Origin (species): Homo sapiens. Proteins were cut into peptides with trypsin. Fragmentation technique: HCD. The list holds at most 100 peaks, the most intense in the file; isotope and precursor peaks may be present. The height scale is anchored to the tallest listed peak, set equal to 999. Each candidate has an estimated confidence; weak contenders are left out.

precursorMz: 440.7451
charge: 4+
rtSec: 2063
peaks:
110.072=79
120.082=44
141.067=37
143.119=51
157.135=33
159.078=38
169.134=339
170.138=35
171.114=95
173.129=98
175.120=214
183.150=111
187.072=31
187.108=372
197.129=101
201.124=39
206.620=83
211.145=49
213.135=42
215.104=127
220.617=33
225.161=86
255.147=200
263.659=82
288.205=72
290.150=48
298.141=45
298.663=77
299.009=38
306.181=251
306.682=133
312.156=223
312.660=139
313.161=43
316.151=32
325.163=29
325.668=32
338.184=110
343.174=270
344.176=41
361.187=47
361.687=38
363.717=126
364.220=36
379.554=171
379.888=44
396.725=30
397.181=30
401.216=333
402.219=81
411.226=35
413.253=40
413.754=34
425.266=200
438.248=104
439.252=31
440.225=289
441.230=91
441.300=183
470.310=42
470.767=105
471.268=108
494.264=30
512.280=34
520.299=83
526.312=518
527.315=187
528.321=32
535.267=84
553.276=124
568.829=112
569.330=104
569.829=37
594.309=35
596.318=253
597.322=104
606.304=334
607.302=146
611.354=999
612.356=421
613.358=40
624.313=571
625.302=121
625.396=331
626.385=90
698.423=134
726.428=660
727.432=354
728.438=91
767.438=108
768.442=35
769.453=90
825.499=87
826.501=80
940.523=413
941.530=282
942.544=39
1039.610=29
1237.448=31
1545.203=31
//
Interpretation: ADRPPSPVN[Deamidated]VTVTHLR, 99%
PTMs: deamidation on N9
Precursor mass error: +7.7 ppm
Matched intensity: 61%
Protein match: Fibronectin type III domain-containing protein 4 (FNDC4, Q9H6D8)
Residues: 44-59
Fragment annotation: 110.072: immonium H; 159.078: a2+; 169.134: internal PV-CO; 170.138: internal PV-CO 13C; 173.129: internal VT-CO; 175.120: y1+; 187.072: b2+; 187.108: internal VN[Deamidated]-CO; 197.129: internal PV; 201.124: internal VT; 213.135: y3++; 215.104: internal VN[Deamidated]; 220.617: b4++; 255.147: y4-NH3++; 263.659: y4++; 288.205: y2+; 298.141: internal N[Deamidated]VT-H2O; 312.156: internal PVN[Deamidated]; 313.161: internal PVN[Deamidated] 13C; 316.151: internal N[Deamidated]VT; 325.163: b3-H2O+; 338.184: internal VTH; 343.174: b3+; 344.176: b3+ 13C; 361.187: b7++; 361.687: b7++ 13C; 363.717: y6++; 364.220: y6++ 13C; 379.554: y10+++; 379.888: y10+++ 13C; 411.226: internal PVN[Deamidated]V; 413.253: y7++; 413.754: y7++ 13C; 425.266: y3+; 438.248: internal RPPS; 439.252: internal RPPS 13C; 470.767: y8++; 471.268: y8++ 13C; 520.299: y9++; 526.312: y4+; 527.315: y4+ 13C; 528.321: y4+ 13C2; 568.829: y10++; 569.330: y10++ 13C; 569.829: y10++ 13C2; 596.318: a6+; 597.322: a6+ 13C; 606.304: b6-H2O+; 607.302: b6-H2O+ 13C; 624.313: b6+; 726.428: y6+; 727.432: y6+ 13C; 728.438: y6+ 13C2; 825.499: y7+; 826.501: y7+ 13C; 940.523: y8+; 941.530: y8+ 13C